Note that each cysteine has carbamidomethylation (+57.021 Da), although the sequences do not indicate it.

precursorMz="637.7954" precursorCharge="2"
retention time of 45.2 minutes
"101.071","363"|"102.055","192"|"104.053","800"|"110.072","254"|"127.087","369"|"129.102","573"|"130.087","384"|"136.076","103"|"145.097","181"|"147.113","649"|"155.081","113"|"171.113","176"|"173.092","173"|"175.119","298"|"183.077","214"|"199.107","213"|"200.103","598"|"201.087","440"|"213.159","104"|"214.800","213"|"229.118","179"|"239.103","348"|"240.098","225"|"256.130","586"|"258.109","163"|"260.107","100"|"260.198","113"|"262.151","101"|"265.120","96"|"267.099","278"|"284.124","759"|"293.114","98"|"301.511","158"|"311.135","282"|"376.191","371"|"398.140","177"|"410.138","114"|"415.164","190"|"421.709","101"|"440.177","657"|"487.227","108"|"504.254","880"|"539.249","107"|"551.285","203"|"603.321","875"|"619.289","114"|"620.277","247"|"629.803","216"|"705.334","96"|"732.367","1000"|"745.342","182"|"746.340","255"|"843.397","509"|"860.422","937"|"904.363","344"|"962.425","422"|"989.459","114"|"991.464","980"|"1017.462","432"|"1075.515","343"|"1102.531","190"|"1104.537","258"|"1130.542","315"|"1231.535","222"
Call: [Delta:H(2)C(2)]-QEMQEVQNSR, probability 85%
Modifications: an acetaldehyde adduct on the N-terminus
Calculated monoisotopic mass: 1273.5721 Da
Mass error: +3.3 ppm
Matched intensity: 51%
Backbone bonds with an ion: 9 of 9
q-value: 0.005
Precursor neutral mass: 1273.576 Da
Fragment annotation: 732.37 y6 | 991.46 y8 | 860.42 y7 | 504.25 y4 | 603.32 y5 | 104.05 imm. M | 284.12 b2 | 256.13 a2 | 843.40 y7-NH3 | 376.19 y3 | 127.09 a1 | 101.07 imm. Q | 175.12 y1 | 267.10 b2-NH3 | 240.10 int QE-H2O | 102.06 imm. E | 415.16 b3 | 229.12 int EV | 398.14 b3-NH3 | 258.11 int QE | 155.08 b1 | 487.23 y4-NH3 | 262.15 y2 | 421.71 y7-H2O++ | 260.11 int MQ

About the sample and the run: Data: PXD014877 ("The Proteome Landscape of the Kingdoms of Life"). Experimental condition: organism: Gallus gallus; fraction: high-pH fraction 7. Enzymatic digestion was performed using trypsin. Acquired on Q Exactive with HCD.